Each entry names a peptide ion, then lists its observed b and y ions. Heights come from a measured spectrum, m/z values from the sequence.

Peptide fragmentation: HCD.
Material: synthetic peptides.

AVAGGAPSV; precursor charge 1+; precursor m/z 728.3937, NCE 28
peak 118.09 / 1 "y1"
peak 171.11 / 2 "b2"
peak 205.12 / 3 "y2"
peak 242.15 / 2 "b3"
peak 299.17 / 1 "b4"
peak 302.17 / 100 "y3"
peak 356.19 / 14 "b5"
peak 373.21 / 8 "y4"
peak 427.23 / 35 "b6"
peak 430.23 / 1 "y5"
peak 487.25 / 4 "y6"
peak 524.28 / 2 "b7"
peak 558.29 / 7 "y7"
peak 611.31 / 2 "b8"
peak 657.36 / 1 "y8"

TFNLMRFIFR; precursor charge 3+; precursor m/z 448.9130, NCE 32
peak 175.12 / 14 "y1"
peak 249.12 / 4 "b2"
peak 322.19 / 4 "y2"
peak 369.72 / 2 "y5(2+)"
peak 435.24 / 7 "y6(2+)"
peak 491.79 / 14 "y7(2+)"
peak 548.81 / 100 "y8(2+)"
peak 582.34 / 7 "y4"
peak 622.34 / 46 "y9(2+)"

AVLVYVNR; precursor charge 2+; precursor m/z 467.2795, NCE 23
peak 171.11 / 49 "b2"
peak 175.12 / 7 "y1"
peak 276.15 / 3 "y4(2+)"
peak 284.20 / 45 "b3"
peak 289.16 / 4 "y2"
peak 325.68 / 8 "y5(2+)"
peak 382.23 / 27 "y6(2+)"
peak 383.27 / 11 "b4"
peak 388.23 / 15 "y3"
peak 551.29 / 100 "y4"
peak 650.36 / 71 "y5"
peak 763.45 / 60 "y6"

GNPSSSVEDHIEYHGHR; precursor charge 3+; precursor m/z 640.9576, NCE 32
peak 172.07 / 24 "b2"
peak 175.12 / 20 "y1"
peak 312.18 / 3 "y2"
peak 369.20 / 18 "y3"
peak 456.23 / 9 "y7(2+)"
peak 506.26 / 13 "y4"
peak 524.76 / 23 "y8(2+)"
peak 582.27 / 15 "y9(2+)"
peak 629.29 / 3 "b7"
peak 646.79 / 18 "y10(2+)"
peak 669.32 / 19 "y5"
peak 696.33 / 20 "y11(2+)"
peak 739.84 / 34 "y12(2+)"
peak 783.36 / 68 "y13(2+)"
peak 798.36 / 34 "y6"
peak 826.87 / 100 "y14(2+)"
peak 875.40 / 56 "y15(2+)"
peak 911.45 / 24 "y7"
peak 1048.51 / 12 "y8"
peak 1163.53 / 5 "y9"
peak 1292.58 / 5 "y10"

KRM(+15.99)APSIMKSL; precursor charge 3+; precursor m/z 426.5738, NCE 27
peak 132.10 / 91 "y1"
peak 219.13 / 78 "y2"
peak 252.14 / 20 "b4(2+)"
peak 285.20 / 6 "b2"
peak 296.18 / 11 "y5(2+)"
peak 300.67 / 36 "b5(2+)"
peak 344.18 / 38 "b6(2+)"
peak 347.23 / 35 "y3"
peak 388.22 / 46 "y7(2+)"
peak 400.73 / 41 "b7(2+)"
peak 432.24 / 6 "b3"
peak 466.25 / 43 "b8(2+)"
peak 478.27 / 88 "y4"
peak 503.28 / 34 "b4"
peak 530.29 / 100 "b9(2+)"
peak 573.81 / 94 "b10(2+)"
peak 575.31 / 13 "y10(2+)"
peak 591.35 / 37 "y5"
peak 678.39 / 48 "y6"
peak 687.36 / 18 "b6"
peak 775.44 / 20 "y7"
peak 800.44 / 31 "b7"
peak 931.49 / 52 "b8"

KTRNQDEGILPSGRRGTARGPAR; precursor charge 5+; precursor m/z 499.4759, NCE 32
peak 175.12 / 25 "y1"
peak 314.68 / 5 "b5(2+)"
peak 372.19 / 35 "b6(2+)"
peak 385.56 / 5 "y11(3+)"
peak 393.22 / 7 "y8(2+)"
peak 436.71 / 13 "b7(2+)"
peak 446.92 / 86 "y13(3+)"
peak 471.27 / 6 "y9(2+)"
peak 484.61 / 53 "y14(3+)"
peak 521.77 / 9 "b9(2+)"
peak 522.31 / 15 "y15(3+)"
peak 541.32 / 100 "y16(3+)"
peak 570.31 / 7 "b15(3+)"
peak 584.33 / 73 "y17(3+)"
peak 622.67 / 24 "y18(3+)"
peak 623.00 / 23 "b17(3+)"
peak 626.84 / 12 "b11(2+)"
peak 628.35 / 7 "b5"

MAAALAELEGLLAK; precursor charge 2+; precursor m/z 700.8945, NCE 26
peak 147.11 / 45 "y1"
peak 203.08 / 61 "b2"
peak 218.15 / 25 "y2"
peak 274.12 / 100 "b3"
peak 331.23 / 17 "y3"
peak 345.16 / 79 "b4"
peak 458.24 / 62 "b5"
peak 501.34 / 28 "y5"
peak 529.28 / 20 "b6"
peak 630.38 / 29 "y6"
peak 743.47 / 32 "y7"
peak 872.51 / 70 "y8"
peak 943.55 / 95 "y9"
peak 1056.63 / 33 "y10"

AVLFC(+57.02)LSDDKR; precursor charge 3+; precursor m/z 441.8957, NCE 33
peak 152.11 / 1 "y2(2+)"
peak 171.11 / 46 "b2"
peak 175.12 / 37 "y1"
peak 209.62 / 3 "y3(2+)"
peak 284.20 / 5 "b3"
peak 303.21 / 51 "y2"
peak 310.65 / 4 "y5(2+)"
peak 367.20 / 3 "y6(2+)"
peak 418.24 / 20 "y3"
peak 447.21 / 55 "y7(2+)"
peak 520.75 / 43 "y8(2+)"
peak 533.27 / 17 "y4"
peak 577.29 / 14 "y9(2+)"
peak 620.30 / 100 "y5"
peak 733.38 / 81 "y6"
peak 893.41 / 74 "y7"
peak 1040.48 / 12 "y8"

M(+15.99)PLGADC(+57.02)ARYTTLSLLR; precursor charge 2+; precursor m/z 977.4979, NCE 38
peak 175.12 / 92 "y1"
peak 245.10 / 6 "b2"
peak 288.20 / 6 "y2"
peak 488.32 / 7 "y4"
peak 597.35 / 11 "y10(2+)"
peak 601.40 / 8 "y5"
peak 677.37 / 100 "y11(2+)"
peak 702.45 / 8 "y6"
peak 734.88 / 11 "y12(2+)"
peak 798.91 / 8 "y14(2+)"
peak 803.50 / 15 "y7"
peak 855.45 / 12 "y15(2+)"
peak 903.98 / 54 "y16(2+)"
peak 966.56 / 33 "y8"

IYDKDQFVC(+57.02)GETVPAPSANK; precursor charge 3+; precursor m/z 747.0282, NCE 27
peak 147.11 / 3 "y1"
peak 258.64 / 1 "y5(2+)"
peak 261.16 / 3 "y2"
peak 277.15 / 2 "b2"
peak 342.69 / 18 "y7(2+)"
peak 516.28 / 25 "y5"
peak 585.27 / 1 "b9(2+)"
peak 587.31 / 4 "y6"
peak 615.79 / 2 "y12(2+)"
peak 635.30 / 1 "b5"
peak 678.30 / 3 "b11(2+)"
peak 684.37 / 100 "y7"
peak 728.82 / 7 "b12(2+)"
peak 738.86 / 5 "y14(2+)"
peak 763.36 / 2 "b6"
peak 778.36 / 2 "b13(2+)"
peak 783.44 / 7 "y8"
peak 884.48 / 9 "y9"
peak 910.43 / 4 "b7"
peak 954.45 / 3 "b17(2+)"
peak 981.96 / 2 "y18(2+)"
peak 1009.50 / 9 "b8"
peak 1070.55 / 6 "y11"
peak 1169.53 / 3 "b9"
peak 1230.58 / 2 "y12"
peak 1555.71 / 2 "b13"

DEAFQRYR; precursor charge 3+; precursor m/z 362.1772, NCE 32
peak 175.12 / 44 "y1"
peak 245.08 / 11 "b2"
peak 247.65 / 7 "y3(2+)"
peak 311.67 / 20 "y4(2+)"
peak 338.18 / 11 "y2"
peak 385.21 / 57 "y5(2+)"
peak 420.73 / 100 "y6(2+)"
peak 485.25 / 10 "y7(2+)"
peak 622.34 / 3 "y4"

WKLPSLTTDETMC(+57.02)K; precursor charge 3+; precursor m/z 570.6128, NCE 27
peak 147.11 / 19 "y1"
peak 306.68 / 3 "b5(2+)"
peak 307.14 / 36 "y2"
peak 315.18 / 18 "b2"
peak 363.22 / 7 "b6(2+)"
peak 392.15 / 4 "y6(2+)"
peak 413.74 / 18 "b7(2+)"
peak 428.27 / 17 "b3"
peak 438.18 / 22 "y3"
peak 442.68 / 20 "y7(2+)"
peak 464.27 / 4 "b8(2+)"
peak 493.20 / 14 "y8(2+)"
peak 521.78 / 5 "b9(2+)"
peak 539.23 / 53 "y4"
peak 586.30 / 2 "b10(2+)"
peak 612.35 / 27 "b5"
peak 636.83 / 3 "b11(2+)"
peak 641.79 / 11 "y11(2+)"
peak 668.27 / 54 "y5"
peak 698.33 / 10 "y12(2+)"
peak 725.43 / 40 "b6"
peak 762.38 / 7 "y13(2+)"
peak 782.36 / 2 "b13(2+)"
peak 783.30 / 100 "y6"
peak 826.48 / 18 "b7"
peak 884.35 / 100 "y7"
peak 927.53 / 4 "b8"
peak 985.40 / 45 "y8"
peak 1042.56 / 4 "b9"
peak 1098.48 / 3 "y9"
peak 1185.51 / 3 "y10"
peak 1282.57 / 5 "y11"

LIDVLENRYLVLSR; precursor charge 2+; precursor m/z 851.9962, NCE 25
peak 175.12 / 14 "y1"
peak 227.18 / 1 "b2"
peak 262.15 / 4 "y2"
peak 342.20 / 7 "b3"
peak 375.24 / 5 "y3"
peak 441.27 / 4 "b4"
peak 474.30 / 4 "y4"
peak 510.80 / 30 "y8(2+)"
peak 554.35 / 1 "b5"
peak 631.86 / 2 "y10(2+)"
peak 664.88 / 2 "b11(2+)"
peak 681.40 / 100 "y11(2+)"
peak 683.40 / 2 "b6"
peak 738.91 / 6 "y12(2+)"
peak 750.45 / 6 "y6"
peak 953.54 / 5 "b8"
peak 1020.59 / 1 "y8"
peak 1229.69 / 1 "b10"
peak 1328.76 / 5 "b11"
peak 1441.84 / 4 "b12"
peak 1528.87 / 5 "b13"

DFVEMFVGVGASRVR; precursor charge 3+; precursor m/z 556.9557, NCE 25
peak 175.12 / 1 "y1"
peak 263.10 / 43 "b2"
peak 294.68 / 1 "y5(2+)"
peak 323.19 / 1 "y6(2+)"
peak 362.17 / 12 "b3"
peak 372.73 / 1 "y7(2+)"
peak 401.24 / 6 "y8(2+)"
peak 450.77 / 7 "y9(2+)"
peak 491.21 / 4 "b4"
peak 524.31 / 21 "y10(2+)"
peak 589.83 / 41 "y11(2+)"
peak 622.25 / 1 "b5"
peak 654.35 / 100 "y12(2+)"
peak 703.88 / 84 "y13(2+)"
peak 769.32 / 1 "b6"
peak 801.47 / 1 "y8"